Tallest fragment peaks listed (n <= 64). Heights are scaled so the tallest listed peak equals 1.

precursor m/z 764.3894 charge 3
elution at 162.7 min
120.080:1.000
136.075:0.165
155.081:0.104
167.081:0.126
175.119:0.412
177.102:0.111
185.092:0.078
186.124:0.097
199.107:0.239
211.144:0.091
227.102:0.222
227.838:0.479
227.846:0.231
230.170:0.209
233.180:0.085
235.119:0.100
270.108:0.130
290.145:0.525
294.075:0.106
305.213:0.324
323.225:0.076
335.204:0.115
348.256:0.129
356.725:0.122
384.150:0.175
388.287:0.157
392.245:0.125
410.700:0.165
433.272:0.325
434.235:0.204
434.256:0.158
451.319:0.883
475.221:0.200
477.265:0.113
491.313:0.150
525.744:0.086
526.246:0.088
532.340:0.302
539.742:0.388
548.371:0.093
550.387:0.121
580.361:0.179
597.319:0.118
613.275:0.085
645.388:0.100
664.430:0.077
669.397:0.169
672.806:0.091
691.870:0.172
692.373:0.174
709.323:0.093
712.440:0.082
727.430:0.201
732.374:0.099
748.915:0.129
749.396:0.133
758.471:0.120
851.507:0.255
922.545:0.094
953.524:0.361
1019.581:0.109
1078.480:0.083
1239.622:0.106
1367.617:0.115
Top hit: [+304.2071]-QVHC[+47.9847]EEFIPEFEK[+304.2071]
How sure: 90%
Modifications: a TMTpro tag on the N-terminus, trioxidation on C4 and a TMTpro tag on K13; Calculated mass: 2290.1437 Da; Error: +1.2 ppm; Cleavages seen: 11 of 12; Taxon: Homo sapiens; Observed mass: 2290.146 Da; Order not fixed by the main ion series: P9-E10
Ions assigned:
120.080:1.000 [immonium F]
136.075:0.165 [?]
155.081:0.104 [?]
167.081:0.126 [?]
175.119:0.412 [?]
177.102:0.111 [?]
185.092:0.078 [?]
186.124:0.097 [?]
199.107:0.239 [?]
211.144:0.091 [?]
227.102:0.222 [?]
227.838:0.479 [?]
227.846:0.231 [?]
230.170:0.209 [?]
233.180:0.085 [?]
235.119:0.100 [?]
270.108:0.130 [?]
290.145:0.525 [?]
294.075:0.106 [?]
305.213:0.324 [whole tag]
323.225:0.076 [?]
335.204:0.115 [b3++]
348.256:0.129 [?]
356.725:0.122 [?]
384.150:0.175 [?]
388.287:0.157 [?]
392.245:0.125 [?]
410.700:0.165 [b4++]
433.272:0.325 [b1]
434.235:0.204 [?]
434.256:0.158 [?]
451.319:0.883 [y1]
475.221:0.200 [b5++]
477.265:0.113 [y5++]
491.313:0.150 [?]
525.744:0.086 [?]
526.246:0.088 [?]
532.340:0.302 [b2]
539.742:0.388 [b6++]
548.371:0.093 [?]
550.387:0.121 [?]
580.361:0.179 [y2]
597.319:0.118 [?]
613.275:0.085 [b7++]
645.388:0.100 [?]
664.430:0.077 [?]
669.397:0.169 [b3]
672.806:0.091 [?]
691.870:0.172 [?]
692.373:0.174 [?]
709.323:0.093 [?]
712.440:0.082 [?]
727.430:0.201 [y3]
732.374:0.099 [?]
748.915:0.129 [?]
749.396:0.133 [?]
758.471:0.120 [?]
851.507:0.255 [?]
922.545:0.094 [?]
953.524:0.361 [y5]
1019.581:0.109 [?]
1078.480:0.083 [b6]
1239.622:0.106 [?]
1367.617:0.115 [?]

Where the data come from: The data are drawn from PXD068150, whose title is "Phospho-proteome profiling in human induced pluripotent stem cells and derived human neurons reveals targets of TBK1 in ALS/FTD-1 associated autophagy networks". The sample was taken from Homo sapiens. Sample conditions: method: TMTpro 18-plex, Orbitrap HCD MS2. The digesting enzyme was trypsin. The peptide ions were fragmented by HCD.